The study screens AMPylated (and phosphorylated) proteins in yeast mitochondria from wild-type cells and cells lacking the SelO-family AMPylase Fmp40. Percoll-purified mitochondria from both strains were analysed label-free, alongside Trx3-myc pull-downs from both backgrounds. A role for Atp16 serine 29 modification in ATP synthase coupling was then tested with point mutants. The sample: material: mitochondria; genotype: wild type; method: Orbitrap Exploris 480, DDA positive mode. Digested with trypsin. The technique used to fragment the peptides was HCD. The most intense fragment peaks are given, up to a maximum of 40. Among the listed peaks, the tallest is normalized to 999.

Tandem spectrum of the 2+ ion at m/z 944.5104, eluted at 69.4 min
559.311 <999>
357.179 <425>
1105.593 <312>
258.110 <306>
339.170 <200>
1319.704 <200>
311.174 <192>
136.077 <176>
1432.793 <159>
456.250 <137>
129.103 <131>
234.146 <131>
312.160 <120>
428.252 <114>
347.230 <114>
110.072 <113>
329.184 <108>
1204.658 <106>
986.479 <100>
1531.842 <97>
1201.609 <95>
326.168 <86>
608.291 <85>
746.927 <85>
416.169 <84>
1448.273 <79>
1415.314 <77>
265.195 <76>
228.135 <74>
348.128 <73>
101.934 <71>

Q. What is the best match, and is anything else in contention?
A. EGAVVIDVGINYVPDISK, very strong

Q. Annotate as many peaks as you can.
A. 129.103 = y1-18, 136.077 = imm Y, 228.135 = int IN, 234.146 = y2, 258.110 = b3, 329.184 = a4, 339.170 = b4-18, 347.230 = y3, 357.179 = b4, 428.252 = a5, 456.250 = b5, 559.311 = y5, 1105.593 = y10, 1204.658 = y11, 1531.842 = y14

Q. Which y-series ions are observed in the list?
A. y2, y3, y5, y10, y11 and y14.

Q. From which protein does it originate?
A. C-1-tetrahydrofolate synthase, mitochondrial (MIS1, P09440), residues 258 to 275.

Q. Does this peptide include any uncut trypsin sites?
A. The peptide contains none.